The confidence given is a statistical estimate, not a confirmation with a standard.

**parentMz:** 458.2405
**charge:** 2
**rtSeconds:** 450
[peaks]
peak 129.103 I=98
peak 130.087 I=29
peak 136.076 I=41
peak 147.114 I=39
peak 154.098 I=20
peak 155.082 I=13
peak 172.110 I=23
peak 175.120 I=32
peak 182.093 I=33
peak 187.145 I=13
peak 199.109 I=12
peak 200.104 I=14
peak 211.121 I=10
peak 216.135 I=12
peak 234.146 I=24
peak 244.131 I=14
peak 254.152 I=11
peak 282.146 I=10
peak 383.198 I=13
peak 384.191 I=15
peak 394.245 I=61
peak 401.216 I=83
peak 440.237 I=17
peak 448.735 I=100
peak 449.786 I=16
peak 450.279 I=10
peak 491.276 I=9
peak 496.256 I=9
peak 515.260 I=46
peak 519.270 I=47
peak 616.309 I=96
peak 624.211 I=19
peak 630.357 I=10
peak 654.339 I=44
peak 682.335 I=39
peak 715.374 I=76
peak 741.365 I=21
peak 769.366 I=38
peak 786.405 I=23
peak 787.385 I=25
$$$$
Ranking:
1. ARYQYSK (high, 95%)
PTMs: none
Calculated mass: 914.4610 Da
Intensity explained: 34%
Backbone bonds with an ion: 3 of 6
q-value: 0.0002
From protein: Small ribosomal subunit protein uS9 (rpsI, Q728T3)
Residues: 123-129
Residues whose order the peaks leave open: A1-Q4
Ion assignments: 129.10 is y1-H2O, 130.09 is y1-NH3, 136.08 is Y immonium, 147.11 is y1, 211.12 is b2-NH3, 216.14 is y2-H2O, 234.15 is y2, 491.28 is a4, 519.27 is b4, 654.34 is a5, 682.34 is b5, 769.37 is b6

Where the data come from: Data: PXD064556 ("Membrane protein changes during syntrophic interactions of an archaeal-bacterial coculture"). Species in the dataset: Nitratidesulfovibrio vulgaris str. Hildenborough and Methanococcus maripaludis S2. The sample: material: whole cells; medium: CCMA medium, anaerobic, 37 °C; time: stationary phase. Proteins were proteolysed with trypsin. Fragmentation by HCD; spectra measured on Orbitrap Exploris 480.